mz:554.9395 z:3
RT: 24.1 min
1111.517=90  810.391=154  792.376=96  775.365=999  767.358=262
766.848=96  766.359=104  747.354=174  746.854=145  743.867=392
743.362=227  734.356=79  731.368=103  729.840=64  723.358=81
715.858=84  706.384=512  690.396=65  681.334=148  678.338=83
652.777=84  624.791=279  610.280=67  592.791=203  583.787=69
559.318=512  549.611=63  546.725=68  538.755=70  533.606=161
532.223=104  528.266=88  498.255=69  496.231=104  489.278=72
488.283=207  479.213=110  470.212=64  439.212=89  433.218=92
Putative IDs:
  IGMLHGNSM(+15.99)FANAGVK: 0.99
Mods: oxidation on M9
Formula: C71H115N21O21S2
Theoretical neutral mass: 1661.8018 Da
Error: -3.1 ppm
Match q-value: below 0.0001
Measured neutral mass: 1661.797 Da
Residues whose order the peaks leave open: G6-N7, N12-K16
Matched peaks:
* 488.28 = y5
* 559.32 = y6
* 706.38 = y7
* 1111.52 = y11
* 624.79 = y12++
* 681.33 = y13++
* 746.85 = y14++
* 775.37 = y15++
* 723.36 = b7
* 810.39 = b8
* 479.21 = b9++
* 592.79 = y12-CH4SO++
* 743.36 = y15-CH4SO++
* 766.36 = y15-H2O++
* 766.85 = y15-NH3++
* 792.38 = b8-H2O
* 470.21 = b9-H2O++
* 533.61 = precursor-CH4SO+++
* 439.21 = internal GMLH
* 743.87 = y15-CH4SO++ M+1
* 747.35 = y14++ M+1

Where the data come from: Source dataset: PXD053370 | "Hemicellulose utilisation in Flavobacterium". The biological source of the sample is Flavobacterium sp. F52. Sample conditions: strain: DSM2064 (UW101); material: whole cells; medium: minimal A medium with xyloglucan. The proteins had been digested by trypsin. Mass spectrometer: Orbitrap Fusion.